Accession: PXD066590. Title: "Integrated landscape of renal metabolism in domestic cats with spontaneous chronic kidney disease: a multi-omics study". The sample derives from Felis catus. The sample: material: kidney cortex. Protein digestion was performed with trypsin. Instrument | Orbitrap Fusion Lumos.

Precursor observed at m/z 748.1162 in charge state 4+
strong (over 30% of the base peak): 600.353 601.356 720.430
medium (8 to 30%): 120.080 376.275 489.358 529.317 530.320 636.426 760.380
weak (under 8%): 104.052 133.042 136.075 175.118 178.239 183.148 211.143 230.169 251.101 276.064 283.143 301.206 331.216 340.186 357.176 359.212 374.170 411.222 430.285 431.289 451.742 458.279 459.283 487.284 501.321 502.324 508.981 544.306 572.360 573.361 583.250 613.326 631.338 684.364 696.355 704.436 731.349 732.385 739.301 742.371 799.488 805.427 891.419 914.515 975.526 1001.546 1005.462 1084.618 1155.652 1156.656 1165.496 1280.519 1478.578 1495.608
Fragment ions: 376.28 (y1 +K(tmt)), 489.36 (y2 +I), 636.43 (y3 +F), 799.49 (y4 +Y), 914.52 (y5 +D), 1084.62 (y7 +GL), 1155.65 (y8 +A), 301.21 (b1 +(tmt)-A), 487.28 (b2 +W), 544.31 (b3 +G), 631.34 (b4 +S), 760.38 (b5 +E), 891.42 (b6 +M), 1005.46 (b7 +N), 1165.50 (b8 +C(cam)), 1280.52 (b9 +D), 1495.61 (b11 +TN), 613.33 (b4-H2O), 742.37 (b5-H2O), 1478.58 (b11-NH3), 732.39 (a5), 340.19 (PLE internal), 357.18 (AGLD internal), 411.22 (PLEA internal), 104.05 (M immonium), 120.08 (F immonium), 133.04 (C(cam) immonium), 136.08 (Y immonium), 230.17 (cleaved tag), 1156.66 (y8 isotope)
Peptide call: (tmt)-AWGSEMNC(cam)DTNPLEAGLDYFIK(tmt) (99%)
Molecular formula: C127[13C]8H203N29[15N]2O41S2; Calculated mass: 2988.4403 Da; Error: -1.5 ppm; Matched intensity: 33%; Organism: Felis catus